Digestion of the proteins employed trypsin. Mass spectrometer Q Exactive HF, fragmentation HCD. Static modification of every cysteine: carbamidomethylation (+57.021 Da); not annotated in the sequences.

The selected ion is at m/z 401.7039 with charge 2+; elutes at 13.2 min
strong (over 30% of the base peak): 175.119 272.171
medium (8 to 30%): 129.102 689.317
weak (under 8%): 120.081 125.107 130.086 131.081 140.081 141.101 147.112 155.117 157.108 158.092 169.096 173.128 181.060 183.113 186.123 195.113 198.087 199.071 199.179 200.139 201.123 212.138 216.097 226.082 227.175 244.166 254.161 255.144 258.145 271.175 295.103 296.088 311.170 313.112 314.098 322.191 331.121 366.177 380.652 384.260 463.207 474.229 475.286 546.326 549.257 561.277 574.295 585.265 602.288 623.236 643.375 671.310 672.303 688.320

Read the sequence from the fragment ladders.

The uncharged mass of the precursor at m/z 401.7039 (2+) is 801.393 Da.

y series read C-terminus first; origin at water plus a proton (19.018):
y1 175.119: +156.101 = R
y2 272.171: +97.052 = P
y4 474.229: +202.058 = a mass that would fit A + M, or D + S
y5 602.288: +128.059 = Q
y6 689.317: +87.029 = S
From the final y ion to the full peptide (MH+): 113.08 = L/I

Partial sequence: LSQ(202.058 Da)PR. Each L may be isoleucine.

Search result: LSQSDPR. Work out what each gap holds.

202.058 = SD (calculated 202.059)
Calculated mass 801.398 Da; observed 801.393 Da.

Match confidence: 98%
Peak labels: 157.108 [y1-18], 158.092 [y1-17], 173.128 [a2], 175.119 [y1], 183.113 [b2-18], 198.087 [int. SQ-18], 201.123 [b2], 216.097 [int. SQ], 254.161 [y2-18], 255.144 [y2-17], 272.171 [y2], 311.170 [b3-18], 313.112 [int. QSD-18], 331.121 [int. QSD], 474.229 [y4], 585.265 [y5-17], 602.288 [y5], 671.310 [y6-18], 689.317 [y6]